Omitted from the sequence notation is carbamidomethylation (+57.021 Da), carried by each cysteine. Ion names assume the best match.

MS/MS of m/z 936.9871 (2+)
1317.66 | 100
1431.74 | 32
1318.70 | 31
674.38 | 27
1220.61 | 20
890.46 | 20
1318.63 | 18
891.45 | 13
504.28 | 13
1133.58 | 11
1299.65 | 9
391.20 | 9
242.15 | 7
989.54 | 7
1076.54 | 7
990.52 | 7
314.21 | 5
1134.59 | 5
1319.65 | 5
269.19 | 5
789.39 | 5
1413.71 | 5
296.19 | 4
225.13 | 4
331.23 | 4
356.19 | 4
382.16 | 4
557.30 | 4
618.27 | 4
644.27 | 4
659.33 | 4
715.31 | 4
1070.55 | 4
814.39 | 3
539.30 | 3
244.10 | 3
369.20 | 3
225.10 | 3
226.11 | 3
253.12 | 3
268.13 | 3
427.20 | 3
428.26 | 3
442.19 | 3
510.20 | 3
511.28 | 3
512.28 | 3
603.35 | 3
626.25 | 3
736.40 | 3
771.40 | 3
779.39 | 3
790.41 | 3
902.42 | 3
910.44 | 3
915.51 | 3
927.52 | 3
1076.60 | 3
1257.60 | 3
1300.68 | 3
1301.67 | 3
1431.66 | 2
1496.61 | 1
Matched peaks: b3 314.21, int IQN 356.19, y3 391.20, y4 504.28, y5 603.35, y13(2+) 659.33, y6 674.38, y7-H2O 771.40, y8 890.46, y9 989.54, y10 1076.54, y11 1133.58, y12 1220.61, y13-H2O 1299.65, y13 1317.66, y14-H2O 1413.71
Proposed peptides:
* TVIQNPSGSVTDAVITDR - 99%
Mods: none; Formula: C78H133N23O30; Theoretical neutral mass: 1871.9589 Da; Matched intensity: 51%; Measured neutral mass: 1871.960 Da

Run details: Sample species: Oncorhynchus mykiss. Recorded for this sample: material: posterior intestinal mucosa; treatment: mock exposure (sterile tryptic soya broth); time: 3 days post exposure; extract: FASP tryptic digest. Proteolytic enzyme: trypsin. Note that the instrument was TripleTOF 5600.